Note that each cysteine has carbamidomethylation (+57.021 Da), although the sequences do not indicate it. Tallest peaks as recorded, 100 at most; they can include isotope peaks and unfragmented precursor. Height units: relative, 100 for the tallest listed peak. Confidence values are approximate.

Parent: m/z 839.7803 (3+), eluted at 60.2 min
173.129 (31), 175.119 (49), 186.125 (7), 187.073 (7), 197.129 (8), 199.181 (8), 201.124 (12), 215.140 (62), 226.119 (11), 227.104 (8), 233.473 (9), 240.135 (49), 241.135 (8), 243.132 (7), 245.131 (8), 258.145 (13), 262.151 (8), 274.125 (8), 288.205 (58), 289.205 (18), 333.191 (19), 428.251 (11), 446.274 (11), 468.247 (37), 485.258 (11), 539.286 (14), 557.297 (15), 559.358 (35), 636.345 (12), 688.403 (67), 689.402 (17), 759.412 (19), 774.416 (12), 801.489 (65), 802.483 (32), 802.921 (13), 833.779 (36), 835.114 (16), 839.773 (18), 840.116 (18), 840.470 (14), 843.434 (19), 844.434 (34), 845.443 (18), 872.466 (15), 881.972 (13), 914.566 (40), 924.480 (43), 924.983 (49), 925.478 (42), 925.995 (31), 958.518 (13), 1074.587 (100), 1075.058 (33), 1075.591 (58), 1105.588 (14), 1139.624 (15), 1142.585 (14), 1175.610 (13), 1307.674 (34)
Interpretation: EIKDAISGVGTDEKCLIEILASR
Est. probability: 0.99
Alternative assignments: none
Share of listed intensity explained: 65% | Bonds covered: 14 of 22 | Neutral mass: 2516.319 Da
Ion assignments: 175.119 is y1, 262.151 is y2, 333.191 is y3, 446.274 is y4, 559.358 is y5, 688.403 is y6, 801.489 is y7, 914.566 is y8, 1074.587 is y9, 774.416 is y13^2, 802.921 is y14^2, 924.480 is y17^2, 243.132 is b2, 557.297 is b5, 843.434 is y15-H2O^2, 872.466 is y16-NH3^2, 468.247 is b4-H2O, 539.286 is b5-H2O, 215.140 is a2, 833.779 is precursor-H2O^3, 173.129 is int(IS-CO), 187.073 is int(DA), 201.124 is int(IS), 240.135 is int(EK-H2O), 258.145 is int(EK), 274.125 is int(CL), 428.251 is int(IKDA), 689.402 is y6+i, 924.983 is y17^2+i, 925.478 is y17^2+2i, 1075.591 is y9+i

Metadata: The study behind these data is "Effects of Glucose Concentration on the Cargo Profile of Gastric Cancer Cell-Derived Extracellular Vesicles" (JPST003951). Sample from Mus musculus. Experimental condition: strain: GAN-KP gastric cancer cells; material: extracellular vesicles from conditioned medium. Proteins were cut into peptides with trypsin. The instrument in this experiment was Q Exactive.